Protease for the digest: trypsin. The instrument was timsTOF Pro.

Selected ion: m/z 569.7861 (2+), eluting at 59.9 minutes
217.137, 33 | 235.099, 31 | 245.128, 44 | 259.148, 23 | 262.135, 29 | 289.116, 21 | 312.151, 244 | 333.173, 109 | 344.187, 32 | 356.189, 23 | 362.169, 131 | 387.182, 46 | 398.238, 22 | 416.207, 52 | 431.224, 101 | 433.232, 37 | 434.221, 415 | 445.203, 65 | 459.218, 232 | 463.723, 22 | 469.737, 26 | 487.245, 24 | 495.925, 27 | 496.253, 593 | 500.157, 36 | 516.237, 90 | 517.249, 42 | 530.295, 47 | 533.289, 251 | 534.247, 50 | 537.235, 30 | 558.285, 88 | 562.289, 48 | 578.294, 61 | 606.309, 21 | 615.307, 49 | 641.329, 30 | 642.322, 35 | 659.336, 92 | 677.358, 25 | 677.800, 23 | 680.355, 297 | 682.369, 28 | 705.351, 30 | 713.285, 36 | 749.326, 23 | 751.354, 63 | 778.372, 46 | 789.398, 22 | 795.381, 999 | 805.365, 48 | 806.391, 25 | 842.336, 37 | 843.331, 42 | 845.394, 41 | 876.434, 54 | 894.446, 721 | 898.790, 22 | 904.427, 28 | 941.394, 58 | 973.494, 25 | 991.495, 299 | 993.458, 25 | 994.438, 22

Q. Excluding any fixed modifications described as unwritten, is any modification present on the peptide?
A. No reportable modification.

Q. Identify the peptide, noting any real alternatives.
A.
1. FPVDFVTADK | 0.99

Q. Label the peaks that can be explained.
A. b2 245.128 | y2 262.135 | internal PVD 312.151 | y3 333.173 | b3 344.187 | internal VDF 362.169 | internal VTAD 387.182 | y4-18 416.207 | a4 431.224 | y4 434.221 | b4 459.218 | y9-18^2 487.245 | y9^2 496.253 | y5 533.289 | internal PVDFV 558.285 | internal PVDFVT 659.336 | a6 677.358 | y6 680.355 | b6 705.351 | y7 795.381 | b7 806.391 | y8-18 876.434 | y8 894.446 | y9-18 973.494 | y9 991.495

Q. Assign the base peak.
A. The peak at m/z 795.381 comes from y7, that is, the last 7 residues (DFVTADK), charge 1+.

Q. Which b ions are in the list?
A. b2, b3, b4, b6 and b7.